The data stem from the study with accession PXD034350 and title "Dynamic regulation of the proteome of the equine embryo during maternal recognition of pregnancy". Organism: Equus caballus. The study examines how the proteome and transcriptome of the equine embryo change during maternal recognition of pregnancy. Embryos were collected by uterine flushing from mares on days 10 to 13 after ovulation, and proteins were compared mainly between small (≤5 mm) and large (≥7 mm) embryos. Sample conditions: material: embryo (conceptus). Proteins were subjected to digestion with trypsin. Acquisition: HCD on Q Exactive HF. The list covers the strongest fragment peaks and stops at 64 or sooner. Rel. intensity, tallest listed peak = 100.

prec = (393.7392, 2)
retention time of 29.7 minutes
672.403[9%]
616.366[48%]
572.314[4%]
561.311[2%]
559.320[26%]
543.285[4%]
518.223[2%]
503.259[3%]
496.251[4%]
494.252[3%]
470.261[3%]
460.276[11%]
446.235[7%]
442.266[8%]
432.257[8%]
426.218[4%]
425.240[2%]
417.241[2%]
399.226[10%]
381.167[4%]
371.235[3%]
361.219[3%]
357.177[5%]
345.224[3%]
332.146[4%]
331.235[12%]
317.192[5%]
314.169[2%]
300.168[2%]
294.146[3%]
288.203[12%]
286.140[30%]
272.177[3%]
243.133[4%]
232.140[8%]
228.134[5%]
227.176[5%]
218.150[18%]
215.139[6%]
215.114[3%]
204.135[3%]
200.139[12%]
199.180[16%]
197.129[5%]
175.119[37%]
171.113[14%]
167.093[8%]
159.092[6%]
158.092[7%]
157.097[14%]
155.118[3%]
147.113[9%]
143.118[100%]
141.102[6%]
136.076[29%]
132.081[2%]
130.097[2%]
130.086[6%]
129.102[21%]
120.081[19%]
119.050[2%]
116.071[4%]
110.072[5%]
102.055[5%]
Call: GLGVEIAK
Posterior probability: 90%
Modifications: none
Formula: C35H63N9O11
Error: -1.1 ppm
Cleavages seen: 6 of 7
Order taken from the database: G1-L2
Fragment ions:
143.118 a(2)
616.366 y(6)
286.140 internal GVE
129.102 y(1)-H2O
218.150 y(2)
171.113 b(2)
331.235 y(3)
200.139 a(3)
460.276 y(4)
399.226 internal LGVE
147.113 y(1)
442.266 y(4)-H2O
130.086 y(1)-NH3
102.055 imm(E)
228.134 b(3)
314.169 internal EIA